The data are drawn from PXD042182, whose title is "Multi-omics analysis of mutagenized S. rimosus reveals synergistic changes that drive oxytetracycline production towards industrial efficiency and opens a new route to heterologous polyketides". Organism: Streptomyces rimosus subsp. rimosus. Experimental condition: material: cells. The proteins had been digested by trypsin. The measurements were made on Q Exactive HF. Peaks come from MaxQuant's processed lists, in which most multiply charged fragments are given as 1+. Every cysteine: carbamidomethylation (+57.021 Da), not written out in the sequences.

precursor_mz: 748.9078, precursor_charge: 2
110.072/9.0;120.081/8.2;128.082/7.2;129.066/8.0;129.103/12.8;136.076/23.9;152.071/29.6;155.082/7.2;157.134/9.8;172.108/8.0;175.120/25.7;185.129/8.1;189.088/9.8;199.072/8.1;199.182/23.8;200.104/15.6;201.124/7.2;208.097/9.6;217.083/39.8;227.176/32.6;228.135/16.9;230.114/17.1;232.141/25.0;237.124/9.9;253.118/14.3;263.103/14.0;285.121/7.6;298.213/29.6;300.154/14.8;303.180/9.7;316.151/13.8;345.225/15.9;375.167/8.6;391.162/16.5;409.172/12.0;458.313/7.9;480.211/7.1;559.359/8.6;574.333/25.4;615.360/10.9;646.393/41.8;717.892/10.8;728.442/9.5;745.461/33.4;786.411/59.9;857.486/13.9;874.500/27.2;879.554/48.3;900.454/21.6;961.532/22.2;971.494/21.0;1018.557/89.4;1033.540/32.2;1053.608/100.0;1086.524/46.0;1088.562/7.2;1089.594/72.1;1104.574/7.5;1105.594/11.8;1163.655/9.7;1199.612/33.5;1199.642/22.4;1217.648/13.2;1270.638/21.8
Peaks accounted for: y1 at 175.120; a2 at 199.182; b2 at 227.176; int. AGT at 230.114; y2 at 232.141; b3 at 298.213; int. AID at 300.154; y3 at 345.225; y6 at 574.333; y8 at 786.411; y9 at 900.454; y10 at 971.494; b11-18 at 1033.540; y11 at 1086.524; y12 at 1199.612; y13 at 1270.638
ID: ILAIDANPDAGTLGR
Reliability: high
Molecular formula: C64H109N19O22
Calculated mass: 1495.7995 Da
Precursor mass error: +1.1 ppm
Matched intensity: 33%
Bond coverage: 10 of 14
Order not fixed by the main ion series: P8-D9, A10-T12